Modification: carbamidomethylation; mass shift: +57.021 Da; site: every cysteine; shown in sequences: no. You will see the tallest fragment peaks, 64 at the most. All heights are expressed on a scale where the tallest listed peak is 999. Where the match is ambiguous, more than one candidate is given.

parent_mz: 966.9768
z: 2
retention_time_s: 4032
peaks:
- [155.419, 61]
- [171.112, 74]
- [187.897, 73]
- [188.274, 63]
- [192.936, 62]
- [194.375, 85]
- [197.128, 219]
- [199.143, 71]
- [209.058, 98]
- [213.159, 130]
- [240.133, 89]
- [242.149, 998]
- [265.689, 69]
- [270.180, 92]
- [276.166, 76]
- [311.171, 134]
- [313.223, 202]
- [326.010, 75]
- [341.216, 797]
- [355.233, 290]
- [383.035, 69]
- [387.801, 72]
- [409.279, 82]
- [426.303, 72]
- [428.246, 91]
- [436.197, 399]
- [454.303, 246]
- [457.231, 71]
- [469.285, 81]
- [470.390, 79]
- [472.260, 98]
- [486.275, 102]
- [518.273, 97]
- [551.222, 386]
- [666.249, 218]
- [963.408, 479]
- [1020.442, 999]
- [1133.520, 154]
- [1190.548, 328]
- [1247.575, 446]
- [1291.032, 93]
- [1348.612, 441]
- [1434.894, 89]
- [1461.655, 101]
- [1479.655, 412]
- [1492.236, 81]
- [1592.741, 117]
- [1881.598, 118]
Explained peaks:
276.17	y2 +TR
436.20	y3 +C
551.22	y4 +D
666.25	y5 +D
963.41	y8 +PTV
1020.44	y9 +G
1133.52	y10 +L
1190.55	y11 +G
1247.58	y12 +G
1348.61	y13 +T
1479.66	y14 +M
1592.74	y15 +I
242.15	b3 +AAV
341.22	b4 +V
454.30	b5 +I
1461.66	y14-18
313.22	a4
171.11	internal AV
199.14	internal VV
213.16	internal VI
270.18	internal AVV
Candidate sequences: {"AAVVIMTGGLGPTVDDCTR": "high"}
Modifications: only the fixed ones
Elemental formula: C80H137N23O28S2
Intensity explained: 73%
Backbone bonds with an ion: 13 of 18
Source protein: CinA-like protein (cinA, A0A0K2GDC1)
Residues: 70-88
Measured neutral mass: 1931.939 Da
Residues the ladder does not order: A1-V3, P12-V14, T18-R19

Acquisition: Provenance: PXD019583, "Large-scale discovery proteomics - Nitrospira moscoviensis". This sample is of Nitrospira moscoviensis origin. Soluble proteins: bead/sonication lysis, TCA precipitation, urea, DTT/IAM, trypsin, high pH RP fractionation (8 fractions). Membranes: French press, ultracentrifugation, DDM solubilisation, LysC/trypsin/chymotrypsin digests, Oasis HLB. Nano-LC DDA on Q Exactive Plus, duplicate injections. Conditions of this sample: run type: fraction series; strain: M-1; genome: NZ_CP011801.1; material: cells; medium: NOB mineral salts medium with nitrite; setting: membrane bioreactor, steady state; extract: soluble protein fraction, high pH reversed-phase fractionated; fraction: high pH fraction 8. Digestion: trypsin.